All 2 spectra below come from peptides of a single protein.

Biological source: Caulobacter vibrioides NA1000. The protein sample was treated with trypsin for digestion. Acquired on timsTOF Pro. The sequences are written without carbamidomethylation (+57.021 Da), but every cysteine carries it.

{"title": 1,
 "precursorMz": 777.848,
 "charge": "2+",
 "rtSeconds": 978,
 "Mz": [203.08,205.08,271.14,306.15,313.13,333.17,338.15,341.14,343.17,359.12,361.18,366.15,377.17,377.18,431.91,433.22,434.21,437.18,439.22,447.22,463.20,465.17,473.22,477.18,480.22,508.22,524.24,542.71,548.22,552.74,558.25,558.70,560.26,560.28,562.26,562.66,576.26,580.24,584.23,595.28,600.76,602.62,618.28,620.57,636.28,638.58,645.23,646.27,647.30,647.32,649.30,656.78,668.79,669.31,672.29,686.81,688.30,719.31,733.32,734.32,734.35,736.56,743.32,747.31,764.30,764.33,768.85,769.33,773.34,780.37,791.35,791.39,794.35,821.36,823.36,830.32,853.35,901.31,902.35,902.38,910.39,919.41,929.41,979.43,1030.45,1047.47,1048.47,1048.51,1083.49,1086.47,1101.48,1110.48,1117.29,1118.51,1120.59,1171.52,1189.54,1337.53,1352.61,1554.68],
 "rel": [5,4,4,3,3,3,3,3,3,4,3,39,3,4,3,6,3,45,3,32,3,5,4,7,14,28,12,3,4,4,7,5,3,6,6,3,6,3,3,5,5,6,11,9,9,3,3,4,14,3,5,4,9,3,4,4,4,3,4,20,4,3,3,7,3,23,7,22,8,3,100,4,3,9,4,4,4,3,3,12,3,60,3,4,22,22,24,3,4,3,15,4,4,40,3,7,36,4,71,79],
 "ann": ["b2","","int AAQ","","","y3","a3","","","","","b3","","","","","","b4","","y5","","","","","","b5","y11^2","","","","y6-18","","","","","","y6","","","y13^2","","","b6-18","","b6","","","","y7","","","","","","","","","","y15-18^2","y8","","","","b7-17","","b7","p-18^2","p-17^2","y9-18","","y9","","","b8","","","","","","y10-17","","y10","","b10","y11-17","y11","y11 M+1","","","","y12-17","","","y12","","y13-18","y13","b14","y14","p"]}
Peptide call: AMYAAQQGSAEGGDAK
How sure: 0.99

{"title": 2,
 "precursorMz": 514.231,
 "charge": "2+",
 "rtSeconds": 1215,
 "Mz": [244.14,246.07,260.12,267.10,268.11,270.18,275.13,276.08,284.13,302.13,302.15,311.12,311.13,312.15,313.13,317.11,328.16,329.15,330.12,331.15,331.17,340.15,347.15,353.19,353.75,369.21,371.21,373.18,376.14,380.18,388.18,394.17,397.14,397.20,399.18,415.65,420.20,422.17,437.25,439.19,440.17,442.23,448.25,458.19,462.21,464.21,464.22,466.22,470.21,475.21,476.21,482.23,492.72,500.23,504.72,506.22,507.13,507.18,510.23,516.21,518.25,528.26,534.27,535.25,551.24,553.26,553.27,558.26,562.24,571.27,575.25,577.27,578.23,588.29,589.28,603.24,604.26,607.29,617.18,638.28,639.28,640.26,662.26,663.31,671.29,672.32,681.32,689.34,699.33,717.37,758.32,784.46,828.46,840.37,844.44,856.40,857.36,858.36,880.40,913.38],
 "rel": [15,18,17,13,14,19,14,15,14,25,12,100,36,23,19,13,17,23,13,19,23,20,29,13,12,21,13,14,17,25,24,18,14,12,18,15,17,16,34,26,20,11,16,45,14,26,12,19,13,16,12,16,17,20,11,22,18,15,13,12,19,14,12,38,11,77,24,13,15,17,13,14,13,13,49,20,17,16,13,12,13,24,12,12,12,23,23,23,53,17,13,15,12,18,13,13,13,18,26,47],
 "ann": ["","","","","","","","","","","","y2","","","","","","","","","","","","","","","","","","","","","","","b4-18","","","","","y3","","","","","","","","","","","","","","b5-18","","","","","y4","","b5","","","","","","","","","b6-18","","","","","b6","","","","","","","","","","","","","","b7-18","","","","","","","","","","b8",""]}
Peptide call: ELSSTAQYE
How sure: 0.95

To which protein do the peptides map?
Chaperone protein DnaK (dnaK, P20442).

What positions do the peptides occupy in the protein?
ELSSTAQYE (267-275), AMYAAQQGSAEGGDAK (596-611).

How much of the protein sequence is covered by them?
25 of 631 residues covered (4%).